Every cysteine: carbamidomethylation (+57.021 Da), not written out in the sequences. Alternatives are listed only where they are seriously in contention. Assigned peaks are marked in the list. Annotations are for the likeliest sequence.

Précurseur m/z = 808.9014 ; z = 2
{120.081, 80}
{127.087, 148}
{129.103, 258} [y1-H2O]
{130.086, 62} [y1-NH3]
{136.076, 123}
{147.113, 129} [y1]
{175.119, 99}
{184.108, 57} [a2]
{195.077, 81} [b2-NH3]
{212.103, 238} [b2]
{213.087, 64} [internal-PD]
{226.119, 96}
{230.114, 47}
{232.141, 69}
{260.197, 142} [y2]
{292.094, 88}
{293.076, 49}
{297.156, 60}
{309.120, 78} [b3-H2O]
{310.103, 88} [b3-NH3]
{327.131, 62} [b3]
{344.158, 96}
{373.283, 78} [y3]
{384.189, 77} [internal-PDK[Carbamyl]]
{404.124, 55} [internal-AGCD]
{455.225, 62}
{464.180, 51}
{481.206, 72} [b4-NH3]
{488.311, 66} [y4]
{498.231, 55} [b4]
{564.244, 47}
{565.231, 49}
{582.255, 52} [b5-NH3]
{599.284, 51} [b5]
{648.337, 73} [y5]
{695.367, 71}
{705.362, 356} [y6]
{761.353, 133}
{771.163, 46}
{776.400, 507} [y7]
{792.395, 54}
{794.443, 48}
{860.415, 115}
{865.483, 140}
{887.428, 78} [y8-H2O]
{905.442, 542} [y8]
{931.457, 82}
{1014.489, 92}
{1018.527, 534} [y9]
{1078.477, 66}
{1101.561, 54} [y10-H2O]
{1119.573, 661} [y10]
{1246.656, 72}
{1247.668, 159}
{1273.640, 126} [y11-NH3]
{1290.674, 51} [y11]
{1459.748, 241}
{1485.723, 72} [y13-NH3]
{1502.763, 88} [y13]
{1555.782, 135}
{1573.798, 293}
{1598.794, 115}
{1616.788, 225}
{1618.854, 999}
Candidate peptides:
1) NPDK[Carbamyl]TLEAGCDILK [90%]
Precursor mass error: +0.4 ppm | Protein match: Beta sliding clamp (TUM16652_31070, A0ABD0BTE7) | Residues: 251-264 | Protein's organism: Enterobacter cloacae | Measured neutral mass: 1615.788 Da | Order not fixed by the main ion series: none

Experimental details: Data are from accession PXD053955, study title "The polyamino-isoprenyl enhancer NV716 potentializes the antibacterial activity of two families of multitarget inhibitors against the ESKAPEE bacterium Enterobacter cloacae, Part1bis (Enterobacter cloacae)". The sample comes from Enterobacter cloacae. Recorded for this sample: strain: ATCC 23355; material: cell lysate; extract: streptavidin enrichment of click-labelled proteins. The enzyme used for digestion was trypsin. Source instrument: Q Exactive Plus. Fragment peaks have been charge-reduced to 1+ wherever their charge could be determined.